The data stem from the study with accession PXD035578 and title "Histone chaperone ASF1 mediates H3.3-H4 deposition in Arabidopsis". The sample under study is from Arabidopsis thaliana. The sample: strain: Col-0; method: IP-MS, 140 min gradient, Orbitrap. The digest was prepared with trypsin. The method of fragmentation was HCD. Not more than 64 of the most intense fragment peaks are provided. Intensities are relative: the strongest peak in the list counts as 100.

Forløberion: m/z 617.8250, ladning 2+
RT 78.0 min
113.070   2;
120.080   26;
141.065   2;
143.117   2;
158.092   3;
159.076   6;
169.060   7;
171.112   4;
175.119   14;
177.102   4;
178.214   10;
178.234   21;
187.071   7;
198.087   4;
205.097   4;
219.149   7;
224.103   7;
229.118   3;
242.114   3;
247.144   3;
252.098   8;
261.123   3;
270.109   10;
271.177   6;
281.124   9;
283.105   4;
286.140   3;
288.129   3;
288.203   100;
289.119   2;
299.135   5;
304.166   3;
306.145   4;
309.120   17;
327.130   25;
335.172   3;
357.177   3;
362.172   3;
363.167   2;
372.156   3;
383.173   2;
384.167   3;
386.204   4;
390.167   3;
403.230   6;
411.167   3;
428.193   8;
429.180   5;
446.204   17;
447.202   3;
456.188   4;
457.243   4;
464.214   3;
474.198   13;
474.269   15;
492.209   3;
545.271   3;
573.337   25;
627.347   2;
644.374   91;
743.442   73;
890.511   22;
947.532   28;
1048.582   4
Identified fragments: imm. F (120.080), internal VA-CO (143.117), y1-NH3 (158.092), a2 (159.076), b2-H2O (169.060), internal VA (171.112), y1 (175.119), internal GF-CO (177.102), b2 (187.071), internal GF (205.097), internal FV-CO (219.149), internal DL (229.118), internal FV (247.144), b3-H2O (270.109), y2-NH3 (271.177), internal VAD (286.140), y2 (288.203), internal GFV (304.166), internal TGF (306.145), b4-H2O (327.130), internal AVAD (357.177), internal GTGF (363.167), y3-NH3 (386.204), y3 (403.230), y4-NH3 (457.243), a5 (464.214), b5-H2O (474.198), y4 (474.269), b5 (492.209), y5 (573.337), y6-NH3 (627.347), y6 (644.374), y7 (743.442), y8 (890.511), y9 (947.532), y10 (1048.582)
Match: EGTGFVAVADLR
Reliability: 0.99
Alternatives: none in contention
Mods: none
Precursor error: +0.1 ppm
Bonds covered: 10 of 11
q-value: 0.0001
Observed mass: 1233.635 Da
Residues whose order the peaks leave open: E1-G2